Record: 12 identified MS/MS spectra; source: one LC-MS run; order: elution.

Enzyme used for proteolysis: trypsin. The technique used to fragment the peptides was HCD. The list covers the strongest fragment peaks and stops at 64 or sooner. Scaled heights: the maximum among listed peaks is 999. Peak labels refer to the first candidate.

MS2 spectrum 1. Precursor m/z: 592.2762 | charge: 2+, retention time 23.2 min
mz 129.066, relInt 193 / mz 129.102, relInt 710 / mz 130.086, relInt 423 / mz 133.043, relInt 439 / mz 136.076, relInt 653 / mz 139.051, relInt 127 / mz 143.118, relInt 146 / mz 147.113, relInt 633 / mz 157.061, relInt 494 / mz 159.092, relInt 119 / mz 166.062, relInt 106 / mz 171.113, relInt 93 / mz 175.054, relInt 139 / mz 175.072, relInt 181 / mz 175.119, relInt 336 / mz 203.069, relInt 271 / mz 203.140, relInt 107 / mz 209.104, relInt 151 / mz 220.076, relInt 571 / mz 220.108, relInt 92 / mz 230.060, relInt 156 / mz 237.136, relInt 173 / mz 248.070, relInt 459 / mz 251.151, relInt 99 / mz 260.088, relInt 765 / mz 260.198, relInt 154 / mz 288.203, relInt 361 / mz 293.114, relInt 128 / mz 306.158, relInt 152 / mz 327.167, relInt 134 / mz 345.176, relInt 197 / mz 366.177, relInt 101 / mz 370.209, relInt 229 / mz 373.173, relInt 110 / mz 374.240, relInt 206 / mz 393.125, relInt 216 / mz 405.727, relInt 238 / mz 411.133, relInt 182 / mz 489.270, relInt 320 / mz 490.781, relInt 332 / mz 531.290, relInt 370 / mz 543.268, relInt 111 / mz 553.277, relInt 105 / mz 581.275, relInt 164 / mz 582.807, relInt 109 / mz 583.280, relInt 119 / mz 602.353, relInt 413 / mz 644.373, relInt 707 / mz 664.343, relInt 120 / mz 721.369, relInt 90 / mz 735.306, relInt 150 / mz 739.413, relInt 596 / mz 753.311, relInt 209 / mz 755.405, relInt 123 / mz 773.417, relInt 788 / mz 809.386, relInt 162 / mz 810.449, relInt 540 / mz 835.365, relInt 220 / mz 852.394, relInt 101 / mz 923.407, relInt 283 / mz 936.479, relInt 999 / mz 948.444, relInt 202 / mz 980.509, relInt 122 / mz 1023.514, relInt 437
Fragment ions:
175.119,y1 +R
288.203,y2 +I
531.290,y4 +NE
644.373,y5 +L
773.417,y6 +E
936.479,y7 +Y
1023.514,y8 +S
248.070,b2 +C[+57.0215]S
411.133,b3 +Y
755.405,y6-18
230.060,b2-18
393.125,b3-18
133.043,a1
220.076,a2
136.076,imm. Y
Proposed peptide: C[+57.0215]SYELNEIR (99%)
Formula: C49H78N14O18S

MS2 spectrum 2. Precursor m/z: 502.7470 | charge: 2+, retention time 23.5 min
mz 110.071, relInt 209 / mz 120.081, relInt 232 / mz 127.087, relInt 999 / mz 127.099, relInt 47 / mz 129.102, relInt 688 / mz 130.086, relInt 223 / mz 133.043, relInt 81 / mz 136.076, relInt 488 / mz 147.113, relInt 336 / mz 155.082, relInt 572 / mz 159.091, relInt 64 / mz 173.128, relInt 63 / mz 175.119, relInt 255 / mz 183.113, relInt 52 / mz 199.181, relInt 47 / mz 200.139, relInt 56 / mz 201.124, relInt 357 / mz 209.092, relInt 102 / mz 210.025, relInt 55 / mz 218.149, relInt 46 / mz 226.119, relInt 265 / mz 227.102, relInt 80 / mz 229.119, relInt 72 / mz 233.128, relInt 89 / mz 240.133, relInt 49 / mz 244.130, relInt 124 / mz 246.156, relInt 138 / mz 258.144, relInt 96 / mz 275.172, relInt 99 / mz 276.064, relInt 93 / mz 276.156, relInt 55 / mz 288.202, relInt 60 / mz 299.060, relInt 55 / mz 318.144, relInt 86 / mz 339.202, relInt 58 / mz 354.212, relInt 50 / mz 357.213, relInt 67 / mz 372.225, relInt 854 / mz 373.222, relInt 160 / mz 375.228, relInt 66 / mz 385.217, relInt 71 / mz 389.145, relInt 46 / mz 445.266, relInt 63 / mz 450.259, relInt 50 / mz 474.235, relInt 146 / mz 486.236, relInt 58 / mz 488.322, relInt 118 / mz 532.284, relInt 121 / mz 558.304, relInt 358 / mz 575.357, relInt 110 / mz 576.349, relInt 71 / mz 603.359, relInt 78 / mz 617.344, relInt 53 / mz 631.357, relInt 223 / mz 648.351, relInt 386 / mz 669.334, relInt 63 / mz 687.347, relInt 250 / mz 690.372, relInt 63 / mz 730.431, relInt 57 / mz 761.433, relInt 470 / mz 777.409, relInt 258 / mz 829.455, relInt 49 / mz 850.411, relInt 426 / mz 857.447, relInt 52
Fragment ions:
147.113,y1 +K
218.149,y2 +A
275.172,y3 +G
372.225,y4 +P
558.304,y5 +W
687.347,y6 +E
850.411,y7 +Y
474.235,y8^2 +P
155.082,b2 +GP
318.144,b3 +Y
129.102,y1-18
130.086,y1-17
200.139,y2-18
201.124,y2-17
258.144,y3-17
354.212,y4-18
669.334,y6-18
127.087,a2
226.119,int(PGA)
136.076,imm. Y
159.091,imm. W
Proposed peptide: GPYEWPGAK (99%)
Formula: C48H65N11O13
Probably mixed in: RLDFVPEK (2+, m/z 502.28): y2 276.156, b3 385.217, b4 532.284, b5 631.357, b7 857.447

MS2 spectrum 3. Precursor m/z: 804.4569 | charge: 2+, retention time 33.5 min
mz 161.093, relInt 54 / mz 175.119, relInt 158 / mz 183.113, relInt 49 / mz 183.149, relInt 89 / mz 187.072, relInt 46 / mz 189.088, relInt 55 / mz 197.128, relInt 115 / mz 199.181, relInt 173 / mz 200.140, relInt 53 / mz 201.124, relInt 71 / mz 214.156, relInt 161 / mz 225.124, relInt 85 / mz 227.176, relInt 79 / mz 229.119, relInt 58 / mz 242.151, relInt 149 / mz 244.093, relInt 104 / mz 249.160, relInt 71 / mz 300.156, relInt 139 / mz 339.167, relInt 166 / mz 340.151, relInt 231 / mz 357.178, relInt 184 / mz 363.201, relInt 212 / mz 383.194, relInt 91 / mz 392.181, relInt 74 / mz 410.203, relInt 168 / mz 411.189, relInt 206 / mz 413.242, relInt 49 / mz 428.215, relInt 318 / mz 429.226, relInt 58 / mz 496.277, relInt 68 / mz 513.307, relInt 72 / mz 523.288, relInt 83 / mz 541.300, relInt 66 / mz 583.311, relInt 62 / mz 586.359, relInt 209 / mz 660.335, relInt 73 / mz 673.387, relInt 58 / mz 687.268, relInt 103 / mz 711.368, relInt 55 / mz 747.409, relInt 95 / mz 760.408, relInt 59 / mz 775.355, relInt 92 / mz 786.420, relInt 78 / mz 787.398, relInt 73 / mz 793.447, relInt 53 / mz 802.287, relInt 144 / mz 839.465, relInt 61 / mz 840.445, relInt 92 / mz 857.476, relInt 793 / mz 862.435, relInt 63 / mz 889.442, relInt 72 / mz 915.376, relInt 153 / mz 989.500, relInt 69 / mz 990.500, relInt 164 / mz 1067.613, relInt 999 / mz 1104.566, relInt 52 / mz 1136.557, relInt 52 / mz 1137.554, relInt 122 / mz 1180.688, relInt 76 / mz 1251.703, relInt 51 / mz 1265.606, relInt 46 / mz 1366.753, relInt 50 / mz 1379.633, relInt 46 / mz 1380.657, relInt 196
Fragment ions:
586.359,y5
673.387,y6 +S
857.476,y8 +PS
1067.613,y10 +PI
1180.688,y11 +L
1366.753,y13 +DA
242.151,b2 +QL
357.178,b3 +D
428.215,b4 +A
541.300,b5 +L
839.465,y8-18
840.445,y8-17
225.124,b2-17
339.167,b3-18
340.151,b3-17
410.203,b4-18
411.189,b4-17
523.288,b5-18
214.156,a2
513.307,a5
187.072,int(DA)
201.124,int(LD-28)
229.119,int(LD)
300.156,int(LDA)
413.242,int(LDAL)
583.311,int(PSSPTL)
Proposed peptide: QLDALPIPSSPTLQK (99%)
Formula: C72H122N18O23

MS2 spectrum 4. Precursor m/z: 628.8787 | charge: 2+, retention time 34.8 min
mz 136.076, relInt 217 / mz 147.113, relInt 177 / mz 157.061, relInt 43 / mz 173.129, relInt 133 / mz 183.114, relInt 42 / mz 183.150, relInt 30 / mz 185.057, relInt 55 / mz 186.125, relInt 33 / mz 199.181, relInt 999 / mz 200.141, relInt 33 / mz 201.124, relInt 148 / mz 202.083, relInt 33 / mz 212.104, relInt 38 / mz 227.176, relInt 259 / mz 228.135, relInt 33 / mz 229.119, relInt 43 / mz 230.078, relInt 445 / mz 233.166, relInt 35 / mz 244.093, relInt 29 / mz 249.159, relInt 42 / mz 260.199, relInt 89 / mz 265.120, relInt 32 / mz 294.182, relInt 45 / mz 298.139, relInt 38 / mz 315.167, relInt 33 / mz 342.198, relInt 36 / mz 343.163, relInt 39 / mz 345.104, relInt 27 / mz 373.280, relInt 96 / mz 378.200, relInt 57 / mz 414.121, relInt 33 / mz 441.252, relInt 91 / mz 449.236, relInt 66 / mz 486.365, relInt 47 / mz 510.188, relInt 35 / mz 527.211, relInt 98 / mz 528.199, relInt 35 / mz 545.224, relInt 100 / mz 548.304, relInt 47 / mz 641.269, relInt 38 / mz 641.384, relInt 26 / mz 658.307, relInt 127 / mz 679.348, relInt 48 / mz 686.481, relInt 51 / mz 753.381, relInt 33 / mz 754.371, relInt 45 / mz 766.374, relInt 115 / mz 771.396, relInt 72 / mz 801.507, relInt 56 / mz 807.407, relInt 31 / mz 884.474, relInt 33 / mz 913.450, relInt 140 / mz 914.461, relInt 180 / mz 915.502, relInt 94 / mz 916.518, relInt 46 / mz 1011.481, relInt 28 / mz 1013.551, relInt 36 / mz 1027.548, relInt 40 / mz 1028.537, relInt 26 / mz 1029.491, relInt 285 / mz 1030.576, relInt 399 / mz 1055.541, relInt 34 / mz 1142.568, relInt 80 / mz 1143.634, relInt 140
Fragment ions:
147.113,y1 +K
260.199,y2 +L
373.280,y3 +L
486.365,y4 +I
686.481,y6 +SL
801.507,y7 +D
1030.576,y9 +DN
227.176,b2 +II
342.198,b3 +D
658.307,b6 +NDS
771.396,b7 +L
884.474,b8 +I
1013.551,y9-17
641.269,b6-17
753.381,b7-18
754.371,b7-17
199.181,a2
173.129,int(SL-28)
183.114,int(SL-18)
201.124,int(SL)
202.083,int(DN-28)
229.119,int(ID)
230.078,int(DN)
343.163,int(IDN)
345.104,int(DND)
Proposed peptide: IIDNDSLILLK (99%)
Formula: C57H101N13O18

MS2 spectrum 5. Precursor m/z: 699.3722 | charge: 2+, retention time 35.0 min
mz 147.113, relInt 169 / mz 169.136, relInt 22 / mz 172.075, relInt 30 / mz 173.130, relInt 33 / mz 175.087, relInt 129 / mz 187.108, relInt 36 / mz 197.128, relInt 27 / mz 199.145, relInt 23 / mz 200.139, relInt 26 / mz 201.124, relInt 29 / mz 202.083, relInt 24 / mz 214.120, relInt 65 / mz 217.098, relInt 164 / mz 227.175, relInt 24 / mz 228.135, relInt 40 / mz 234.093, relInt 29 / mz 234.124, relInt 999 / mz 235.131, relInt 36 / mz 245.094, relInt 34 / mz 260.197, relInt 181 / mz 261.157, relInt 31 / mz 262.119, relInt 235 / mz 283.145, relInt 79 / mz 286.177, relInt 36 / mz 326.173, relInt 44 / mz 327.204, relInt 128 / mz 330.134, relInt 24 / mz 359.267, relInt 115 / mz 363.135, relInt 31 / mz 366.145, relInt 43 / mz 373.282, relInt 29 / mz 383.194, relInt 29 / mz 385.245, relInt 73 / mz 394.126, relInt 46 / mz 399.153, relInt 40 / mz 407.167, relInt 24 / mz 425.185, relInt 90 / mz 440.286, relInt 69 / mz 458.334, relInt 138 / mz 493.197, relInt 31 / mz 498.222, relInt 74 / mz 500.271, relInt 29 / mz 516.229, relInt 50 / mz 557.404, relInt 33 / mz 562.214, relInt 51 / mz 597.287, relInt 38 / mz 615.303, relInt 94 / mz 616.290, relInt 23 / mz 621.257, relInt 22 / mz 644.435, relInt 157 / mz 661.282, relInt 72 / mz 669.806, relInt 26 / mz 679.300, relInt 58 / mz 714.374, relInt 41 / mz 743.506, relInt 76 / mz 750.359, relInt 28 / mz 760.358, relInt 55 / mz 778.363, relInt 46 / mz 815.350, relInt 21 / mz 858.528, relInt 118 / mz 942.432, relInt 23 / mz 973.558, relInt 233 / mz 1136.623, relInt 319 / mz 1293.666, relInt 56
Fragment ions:
147.113,y1 +K
260.197,y2 +I
359.267,y3 +V
458.334,y4 +V
557.404,y5 +V
644.435,y6 +S
743.506,y7 +V
858.528,y8 +D
973.558,y9 +D
1136.623,y10 +Y
262.119,b2 +NF
425.185,b3 +Y
245.094,b2-17
234.124,a2
187.108,int(VS)
199.145,int(VV)
286.177,int(VSV)
385.245,int(VSVV)
394.126,int(YDD)
493.197,int(YDDV)
Proposed peptide: NFYDDVSVVVIK (99%)
Formula: C65H100N14O20

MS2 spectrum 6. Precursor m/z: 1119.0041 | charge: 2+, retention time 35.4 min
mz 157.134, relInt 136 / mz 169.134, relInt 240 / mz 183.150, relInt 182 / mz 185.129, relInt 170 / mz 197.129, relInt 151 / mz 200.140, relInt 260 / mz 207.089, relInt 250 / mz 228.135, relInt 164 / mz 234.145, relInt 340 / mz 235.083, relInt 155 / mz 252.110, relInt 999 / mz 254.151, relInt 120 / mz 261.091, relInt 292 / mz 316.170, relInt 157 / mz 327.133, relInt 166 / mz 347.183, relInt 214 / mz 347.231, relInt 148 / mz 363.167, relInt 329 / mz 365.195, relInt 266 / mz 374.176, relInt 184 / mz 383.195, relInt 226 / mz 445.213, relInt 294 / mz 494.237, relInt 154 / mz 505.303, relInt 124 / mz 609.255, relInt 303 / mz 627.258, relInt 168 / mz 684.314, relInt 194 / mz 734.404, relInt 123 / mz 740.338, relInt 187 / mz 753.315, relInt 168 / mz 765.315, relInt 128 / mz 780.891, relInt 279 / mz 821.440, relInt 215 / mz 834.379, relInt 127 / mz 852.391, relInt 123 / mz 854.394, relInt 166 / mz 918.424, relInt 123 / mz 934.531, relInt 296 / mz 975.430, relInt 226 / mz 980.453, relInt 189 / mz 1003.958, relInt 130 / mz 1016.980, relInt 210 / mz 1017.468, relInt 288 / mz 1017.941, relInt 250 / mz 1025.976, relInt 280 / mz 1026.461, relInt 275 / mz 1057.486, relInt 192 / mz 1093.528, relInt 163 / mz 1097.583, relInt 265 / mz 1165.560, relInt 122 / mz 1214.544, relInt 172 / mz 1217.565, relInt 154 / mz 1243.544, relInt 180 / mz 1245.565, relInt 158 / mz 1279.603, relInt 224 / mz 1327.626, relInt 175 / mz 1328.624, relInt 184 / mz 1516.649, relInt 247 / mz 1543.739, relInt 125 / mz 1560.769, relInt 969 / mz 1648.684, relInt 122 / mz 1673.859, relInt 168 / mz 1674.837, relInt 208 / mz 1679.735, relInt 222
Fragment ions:
1057.486,y8
1243.544,y10 +AD
1516.649,y13 +GTD
185.129,b2 +AL
316.170,b3 +M
445.213,b4 +E
1017.941,y17-18^2
157.134,a2
Proposed peptide: ALMEIYGTDADFDNELEYK (90%)
Formula: C99H145N21O36S

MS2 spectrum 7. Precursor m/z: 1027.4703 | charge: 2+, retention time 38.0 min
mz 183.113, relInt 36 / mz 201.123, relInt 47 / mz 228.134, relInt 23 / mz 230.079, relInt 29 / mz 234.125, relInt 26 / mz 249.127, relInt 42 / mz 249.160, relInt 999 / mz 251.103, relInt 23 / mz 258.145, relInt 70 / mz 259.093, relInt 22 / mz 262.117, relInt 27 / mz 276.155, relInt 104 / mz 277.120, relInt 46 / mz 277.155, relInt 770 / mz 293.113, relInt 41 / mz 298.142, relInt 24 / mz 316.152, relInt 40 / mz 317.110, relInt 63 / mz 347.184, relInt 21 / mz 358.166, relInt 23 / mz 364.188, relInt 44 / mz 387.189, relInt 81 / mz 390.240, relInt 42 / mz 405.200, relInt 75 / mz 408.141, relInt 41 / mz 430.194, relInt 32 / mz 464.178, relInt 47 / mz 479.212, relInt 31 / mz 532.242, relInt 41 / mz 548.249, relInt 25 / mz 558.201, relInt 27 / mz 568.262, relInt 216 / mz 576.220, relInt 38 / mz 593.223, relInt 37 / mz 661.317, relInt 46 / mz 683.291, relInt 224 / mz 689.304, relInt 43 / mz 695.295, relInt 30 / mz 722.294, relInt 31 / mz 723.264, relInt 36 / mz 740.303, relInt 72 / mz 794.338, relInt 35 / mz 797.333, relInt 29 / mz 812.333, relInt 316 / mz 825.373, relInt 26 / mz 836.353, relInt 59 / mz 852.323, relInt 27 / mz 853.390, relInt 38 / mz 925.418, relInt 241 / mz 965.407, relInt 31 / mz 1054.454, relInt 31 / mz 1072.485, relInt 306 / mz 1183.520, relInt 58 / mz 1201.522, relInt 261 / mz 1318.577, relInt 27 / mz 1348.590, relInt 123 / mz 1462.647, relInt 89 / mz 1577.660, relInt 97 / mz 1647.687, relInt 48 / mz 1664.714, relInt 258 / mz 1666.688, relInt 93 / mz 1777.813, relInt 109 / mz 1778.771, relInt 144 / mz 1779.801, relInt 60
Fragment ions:
276.155,y2 +EK
405.200,y3 +E
568.262,y4 +Y
683.291,y5 +D
812.333,y6 +E
925.418,y7 +I
1072.485,y8 +F
1201.522,y9 +E
1348.590,y10 +F
1462.647,y11 +N
1577.660,y12 +D
1664.714,y13 +S
1777.813,y14 +L
277.155,b2 +IY
390.240,b3 +L
1778.771,b14
258.145,y2-18
387.189,y3-18
1054.454,y8-18
1183.520,y9-18
1647.687,y13-17
689.304,b6-17
249.160,a2
183.113,int(LS-18)
201.123,int(LS)
230.079,int(DN)
234.125,int(NF-28)
259.093,int(EE)
262.117,int(NF)
277.120,int(FE)
293.113,int(YE)
298.142,int(LSD-18)
316.152,int(LSD)
317.110,int(SDN)
364.188,int(YLS)
408.141,int(EDY)
430.194,int(LSDN)
464.178,int(SDNF)
479.212,int(YLSD)
Proposed peptide: IYLSDNFEFIEDYEEK (99%)
Formula: C95H132N18O33

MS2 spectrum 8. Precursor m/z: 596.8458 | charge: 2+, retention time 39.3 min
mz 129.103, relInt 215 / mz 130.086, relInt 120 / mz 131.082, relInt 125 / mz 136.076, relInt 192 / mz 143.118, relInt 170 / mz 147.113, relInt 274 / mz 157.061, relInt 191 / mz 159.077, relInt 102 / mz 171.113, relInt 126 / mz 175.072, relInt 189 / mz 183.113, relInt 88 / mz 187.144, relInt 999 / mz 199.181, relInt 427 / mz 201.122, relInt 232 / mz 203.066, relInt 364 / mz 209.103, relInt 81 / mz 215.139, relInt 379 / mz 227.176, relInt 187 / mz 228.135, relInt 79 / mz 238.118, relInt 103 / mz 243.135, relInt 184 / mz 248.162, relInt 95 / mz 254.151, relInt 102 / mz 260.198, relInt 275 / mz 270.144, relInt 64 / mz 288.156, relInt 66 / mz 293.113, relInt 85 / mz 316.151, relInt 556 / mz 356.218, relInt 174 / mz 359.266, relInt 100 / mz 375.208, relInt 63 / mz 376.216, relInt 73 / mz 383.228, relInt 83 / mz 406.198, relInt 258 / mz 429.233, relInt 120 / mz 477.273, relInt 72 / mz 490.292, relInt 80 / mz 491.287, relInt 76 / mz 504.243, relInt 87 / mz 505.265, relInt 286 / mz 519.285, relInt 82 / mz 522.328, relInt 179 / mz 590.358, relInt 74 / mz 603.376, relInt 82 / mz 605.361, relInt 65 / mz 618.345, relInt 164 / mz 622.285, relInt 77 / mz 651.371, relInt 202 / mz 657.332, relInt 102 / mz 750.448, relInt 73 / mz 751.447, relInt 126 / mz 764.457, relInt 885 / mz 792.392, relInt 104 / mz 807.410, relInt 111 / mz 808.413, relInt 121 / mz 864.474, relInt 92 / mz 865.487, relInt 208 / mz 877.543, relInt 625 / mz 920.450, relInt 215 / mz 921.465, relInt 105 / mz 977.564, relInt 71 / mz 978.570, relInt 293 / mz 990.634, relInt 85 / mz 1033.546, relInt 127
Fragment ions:
147.113,y1 +K
260.198,y2 +L
359.266,y3 +V
522.328,y4 +Y
651.371,y5 +E
764.457,y6 +L
877.543,y7 +I
990.634,y8 +I
203.066,b2 +SD
316.151,b3 +I
429.233,b4 +I
129.103,y1-18
130.086,y1-17
175.072,a2
288.156,a3
356.218,int(ILE)
406.198,int(LEY)
505.265,int(LEYV)
519.285,int(ILEY)
136.076,imm. Y
Proposed peptide: SDIILEYVLK (99%)
Formula: C56H93N11O17

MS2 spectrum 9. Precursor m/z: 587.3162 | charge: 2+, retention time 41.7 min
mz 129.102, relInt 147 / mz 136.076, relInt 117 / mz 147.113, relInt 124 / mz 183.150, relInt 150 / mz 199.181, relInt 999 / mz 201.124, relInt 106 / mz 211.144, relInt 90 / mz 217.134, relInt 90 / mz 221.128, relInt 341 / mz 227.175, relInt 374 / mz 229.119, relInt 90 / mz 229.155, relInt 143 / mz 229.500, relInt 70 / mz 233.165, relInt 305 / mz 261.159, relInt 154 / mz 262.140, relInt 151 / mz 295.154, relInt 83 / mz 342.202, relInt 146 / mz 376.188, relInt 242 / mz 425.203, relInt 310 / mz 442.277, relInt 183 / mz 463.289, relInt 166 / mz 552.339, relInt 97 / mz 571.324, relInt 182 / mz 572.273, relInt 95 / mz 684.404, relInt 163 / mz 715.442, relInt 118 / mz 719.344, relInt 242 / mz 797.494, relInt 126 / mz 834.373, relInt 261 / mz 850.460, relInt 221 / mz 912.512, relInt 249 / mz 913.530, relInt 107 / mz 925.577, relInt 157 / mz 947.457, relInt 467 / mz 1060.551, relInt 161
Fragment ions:
147.113,y1 +K
262.140,y2 +D
425.203,y3 +Y
572.273,y4 +F
719.344,y5 +F
834.373,y6 +D
947.457,y7 +L
1060.551,y8 +L
227.175,b2 +LL
129.102,y1-18
199.181,a2
201.124,int(LD-28)
229.119,int(LD)
342.202,int(LLD)
136.076,imm. Y
Proposed peptide: LLLDFFYDK (99%)
Formula: C59H84N10O15
Probably mixed in: FLDLLEPLGR (2+, m/z 586.84): b2 261.159, b3 376.188, y4 442.277, y5 571.324, y6 684.404, y7 797.494

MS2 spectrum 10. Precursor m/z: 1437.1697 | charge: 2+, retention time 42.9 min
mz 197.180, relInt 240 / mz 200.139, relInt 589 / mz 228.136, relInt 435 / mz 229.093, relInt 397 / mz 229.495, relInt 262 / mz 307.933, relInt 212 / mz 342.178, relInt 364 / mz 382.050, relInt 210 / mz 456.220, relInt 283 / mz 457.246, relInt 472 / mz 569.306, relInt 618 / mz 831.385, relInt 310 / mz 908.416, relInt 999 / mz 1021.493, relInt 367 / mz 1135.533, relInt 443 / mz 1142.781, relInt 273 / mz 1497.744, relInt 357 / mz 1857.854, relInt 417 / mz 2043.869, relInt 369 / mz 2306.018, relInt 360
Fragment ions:
457.246,y3 +YFK
908.416,y7
1021.493,y8 +I
1135.533,y9 +N
228.136,b2 +NI
342.178,b3 +N
456.220,b4 +N
569.306,b5 +L
200.139,a2
229.093,int(NN)
Proposed peptide: NINNLFDSVNNMTNFNISSNYYFK (90%)
Formula: C128H185N33O41S

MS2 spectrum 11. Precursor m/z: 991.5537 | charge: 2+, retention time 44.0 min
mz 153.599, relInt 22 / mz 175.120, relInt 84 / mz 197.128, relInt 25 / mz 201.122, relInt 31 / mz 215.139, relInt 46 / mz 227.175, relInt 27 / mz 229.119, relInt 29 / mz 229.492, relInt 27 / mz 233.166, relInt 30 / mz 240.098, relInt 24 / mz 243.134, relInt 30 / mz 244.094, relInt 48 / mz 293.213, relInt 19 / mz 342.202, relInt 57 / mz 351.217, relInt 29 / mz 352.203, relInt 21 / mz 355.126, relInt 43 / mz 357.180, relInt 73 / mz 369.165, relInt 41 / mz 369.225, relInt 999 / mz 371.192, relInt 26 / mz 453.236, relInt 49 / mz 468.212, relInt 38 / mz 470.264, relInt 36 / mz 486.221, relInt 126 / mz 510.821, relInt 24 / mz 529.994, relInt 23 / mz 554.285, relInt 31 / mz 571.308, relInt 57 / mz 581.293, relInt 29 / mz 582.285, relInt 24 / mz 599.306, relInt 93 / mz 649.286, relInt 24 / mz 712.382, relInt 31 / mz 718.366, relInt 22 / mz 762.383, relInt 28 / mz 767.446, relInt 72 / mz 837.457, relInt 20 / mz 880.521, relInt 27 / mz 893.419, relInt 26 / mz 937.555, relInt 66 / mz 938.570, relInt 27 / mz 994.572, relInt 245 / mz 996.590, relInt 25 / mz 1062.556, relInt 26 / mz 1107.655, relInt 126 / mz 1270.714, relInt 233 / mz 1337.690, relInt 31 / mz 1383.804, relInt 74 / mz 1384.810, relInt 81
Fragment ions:
175.120,y1 +R
369.225,y3 +PP
767.446,y7
880.521,y8 +L
937.555,y9 +G
994.572,y10 +G
1107.655,y11 +L
1270.714,y12 +Y
1383.804,y13 +I
243.134,b2 +LE
371.192,b3 +Q
486.221,b4 +D
599.306,b5 +L
712.382,b6 +I
351.217,y3-18
352.203,y3-17
468.212,b4-18
581.293,b5-18
582.285,b5-17
215.139,a2
571.308,a5
201.122,int(DL-28)
227.175,int(LI)
229.119,int(DL)
244.094,int(QD)
342.202,int(DLI)
357.180,int(QDL)
470.264,int(QDLI)
1384.810,y13 isotope
Proposed peptide: LEQDLIYLGGLGIIDPPR (99%)
Formula: C91H148N22O27

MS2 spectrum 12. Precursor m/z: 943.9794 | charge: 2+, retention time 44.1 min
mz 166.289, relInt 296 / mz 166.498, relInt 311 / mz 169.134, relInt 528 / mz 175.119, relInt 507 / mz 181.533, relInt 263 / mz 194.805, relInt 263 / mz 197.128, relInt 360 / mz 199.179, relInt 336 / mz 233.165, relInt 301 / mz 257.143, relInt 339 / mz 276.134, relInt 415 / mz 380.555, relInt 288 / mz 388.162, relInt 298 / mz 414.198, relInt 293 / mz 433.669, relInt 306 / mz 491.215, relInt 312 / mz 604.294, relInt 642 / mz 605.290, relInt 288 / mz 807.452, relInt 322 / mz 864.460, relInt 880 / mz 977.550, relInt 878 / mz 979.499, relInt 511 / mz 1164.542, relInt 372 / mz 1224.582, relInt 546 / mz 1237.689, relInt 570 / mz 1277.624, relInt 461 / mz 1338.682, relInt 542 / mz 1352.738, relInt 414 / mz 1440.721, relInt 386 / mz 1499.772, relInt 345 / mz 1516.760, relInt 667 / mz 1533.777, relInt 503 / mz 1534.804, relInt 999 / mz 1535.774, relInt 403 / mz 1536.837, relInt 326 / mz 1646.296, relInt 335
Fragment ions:
175.119,y1 +R
807.452,y6
864.460,y7 +G
977.550,y8 +L
1237.689,y10 +FI
1352.738,y11 +D
1499.772,y12 +F
388.162,b3 +LNC[+57.0215]
414.198,int(LGNE)
Proposed peptide: LNC[+57.0215]FDFILGNEILYR (99%)
Formula: C87H131N21O24S